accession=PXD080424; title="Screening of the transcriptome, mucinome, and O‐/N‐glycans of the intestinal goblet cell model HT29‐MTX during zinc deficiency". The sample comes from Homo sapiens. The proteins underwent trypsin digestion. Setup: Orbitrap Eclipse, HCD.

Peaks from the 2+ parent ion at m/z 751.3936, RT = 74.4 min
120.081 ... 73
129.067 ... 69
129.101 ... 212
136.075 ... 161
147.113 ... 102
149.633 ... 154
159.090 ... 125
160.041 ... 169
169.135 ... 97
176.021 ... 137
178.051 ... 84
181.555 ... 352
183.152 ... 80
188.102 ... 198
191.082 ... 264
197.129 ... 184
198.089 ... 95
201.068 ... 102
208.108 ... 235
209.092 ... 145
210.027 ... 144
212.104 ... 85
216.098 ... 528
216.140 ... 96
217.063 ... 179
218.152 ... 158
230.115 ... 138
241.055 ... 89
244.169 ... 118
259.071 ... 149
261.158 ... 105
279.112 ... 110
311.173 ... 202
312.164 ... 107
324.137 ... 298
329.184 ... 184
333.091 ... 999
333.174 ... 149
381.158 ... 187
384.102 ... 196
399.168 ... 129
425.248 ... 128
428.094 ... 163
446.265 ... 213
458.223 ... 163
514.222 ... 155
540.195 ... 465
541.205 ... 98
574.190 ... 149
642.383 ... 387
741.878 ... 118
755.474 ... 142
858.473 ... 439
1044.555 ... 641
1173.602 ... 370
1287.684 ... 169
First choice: NTLEWCLPVIDAK
Conf.: 99%
Mods: none
Chemical formula: C68H108N16O20S
Theoretical neutral mass: 1500.7647 Da
Precursor mass error: +5.3 ppm
Intensity explained: 38%
Cleavages seen: 10 of 12
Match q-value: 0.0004
Taxon: Homo sapiens
Measured neutral mass: 1500.773 Da
Labelled peaks: 129.10 = y1-18; 147.11 = y1; 159.09 = immonium W; 188.10 = a2; 198.09 = b2-18; 216.10 = b2; 218.15 = y2; 311.17 = b3-18; 329.18 = b3; 333.17 = y3; 446.27 = y4; 458.22 = b4; 642.38 = y6; 755.47 = y7; 858.47 = y8; 1044.56 = y9; 1173.60 = y10